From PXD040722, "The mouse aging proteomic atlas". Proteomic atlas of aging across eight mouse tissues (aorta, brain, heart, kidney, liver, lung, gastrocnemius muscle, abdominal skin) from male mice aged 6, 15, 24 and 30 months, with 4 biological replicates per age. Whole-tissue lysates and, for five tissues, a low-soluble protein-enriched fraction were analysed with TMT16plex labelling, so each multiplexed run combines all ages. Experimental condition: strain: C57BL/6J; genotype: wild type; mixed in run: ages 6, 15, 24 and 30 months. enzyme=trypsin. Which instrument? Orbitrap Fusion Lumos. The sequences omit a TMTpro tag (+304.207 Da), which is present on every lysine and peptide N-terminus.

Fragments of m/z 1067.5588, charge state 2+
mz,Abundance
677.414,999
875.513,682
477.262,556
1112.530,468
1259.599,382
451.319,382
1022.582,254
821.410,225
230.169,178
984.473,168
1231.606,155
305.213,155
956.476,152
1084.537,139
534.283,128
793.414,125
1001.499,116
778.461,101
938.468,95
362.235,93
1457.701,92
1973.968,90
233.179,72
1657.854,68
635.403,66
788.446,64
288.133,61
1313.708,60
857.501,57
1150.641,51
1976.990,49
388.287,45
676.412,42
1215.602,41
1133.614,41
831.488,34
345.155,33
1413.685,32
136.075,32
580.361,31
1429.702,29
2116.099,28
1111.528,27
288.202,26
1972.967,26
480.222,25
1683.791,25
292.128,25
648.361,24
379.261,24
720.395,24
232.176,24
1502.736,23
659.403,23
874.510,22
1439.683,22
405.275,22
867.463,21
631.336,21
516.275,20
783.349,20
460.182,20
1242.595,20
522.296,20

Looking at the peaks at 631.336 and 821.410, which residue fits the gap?
Peak-to-peak difference 190.074; matches tryptophan (W) with oxidation to kynurenine, residue mass 190.074.

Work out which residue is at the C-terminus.
It is lysine (K).

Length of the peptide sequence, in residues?
Number of residues: 13.

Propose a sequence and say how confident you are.
GDGPW(+3.99)YQFPTPEK [0.90]

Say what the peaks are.
677.414 is y(3), 875.513 is y(5), 477.262 is b(2), 1112.530 is b(7), 1259.599 is b(8), 451.319 is y(1), 1022.582 is y(6), 821.410 is b(5), 984.473 is b(6), 1231.606 is a(8), 305.213 is cleaved tag, 956.476 is a(6), 1084.537 is a(7), 534.283 is b(3), 793.414 is a(5), 778.461 is y(4), 362.235 is b(1), 1457.701 is b(10), 1657.854 is y(11), 288.133 is internal-PW(+3.99), 1313.708 is y(8), 857.501 is y(5)-H2O, 1150.641 is y(7), 1133.614 is y(7)-NH3, 345.155 is internal-GPW(+3.99), 136.075 is Imm-Y, 580.361 is y(2), 1429.702 is a(10), 1683.791 is b(12), 292.128 is internal-YQ, 659.403 is y(3)-H2O, 1439.683 is b(10)-H2O, 631.336 is b(4), 516.275 is b(3)-H2O, 460.182 is internal-DGPW(+3.99)

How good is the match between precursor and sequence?
Calc. m/z 1067.5587, error +0.1 ppm.

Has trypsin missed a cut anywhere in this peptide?
None.

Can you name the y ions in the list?
y1, y2, y3, y4, y5, y6, y7, y8 and y11.